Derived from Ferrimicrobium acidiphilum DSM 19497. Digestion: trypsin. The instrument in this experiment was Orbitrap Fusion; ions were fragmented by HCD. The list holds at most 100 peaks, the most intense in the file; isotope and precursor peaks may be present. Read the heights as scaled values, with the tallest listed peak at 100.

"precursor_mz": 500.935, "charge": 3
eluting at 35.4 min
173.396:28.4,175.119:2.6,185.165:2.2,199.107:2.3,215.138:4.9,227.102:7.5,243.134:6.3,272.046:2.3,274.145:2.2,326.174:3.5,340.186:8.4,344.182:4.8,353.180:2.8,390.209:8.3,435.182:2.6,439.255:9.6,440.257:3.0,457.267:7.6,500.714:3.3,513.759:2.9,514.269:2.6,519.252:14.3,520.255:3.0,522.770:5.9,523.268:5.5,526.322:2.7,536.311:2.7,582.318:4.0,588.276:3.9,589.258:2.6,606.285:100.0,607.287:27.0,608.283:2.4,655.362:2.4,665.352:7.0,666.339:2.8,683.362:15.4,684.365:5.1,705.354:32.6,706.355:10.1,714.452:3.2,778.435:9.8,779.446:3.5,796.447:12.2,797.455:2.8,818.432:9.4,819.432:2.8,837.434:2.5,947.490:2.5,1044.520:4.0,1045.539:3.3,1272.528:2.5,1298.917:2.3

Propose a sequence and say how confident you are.
#1 LQ[Deamidated]TLPELVSENTR | 98%

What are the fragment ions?
175.12 y1; 199.11 int. PE-CO; 215.14 a2; 227.10 int. PE; 243.13 b2; 326.17 b3-H2O; 340.19 int. LPE; 344.18 b3; 353.18 y6^2; 390.21 y3; 439.26 b4-H2O; 440.26 b4-H2O M+1; 457.27 b4; 519.25 y4; 520.26 y4 M+1; 522.77 y9^2; 523.27 y9^2 M+1; 536.31 b5-H2O; 588.28 y5-H2O; 589.26 y5-NH3; 606.29 y5; 607.29 y5 M+1; 655.36 a6; 665.35 b6-H2O; 666.34 b6-NH3; 683.36 b6; 684.37 b6 M+1; 705.35 y6; 706.36 y6 M+1; 778.44 b7-H2O; 796.45 b7; 797.46 b7 M+1; 818.43 y7; 819.43 y7 M+1

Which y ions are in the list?
y1, y3, y4, y5, y6, y7 and y9.

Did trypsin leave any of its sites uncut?
The peptide contains none.

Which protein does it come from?
Chromosome partition protein Smc (smc2, A0A0D8FWG2), residues 33 to 45.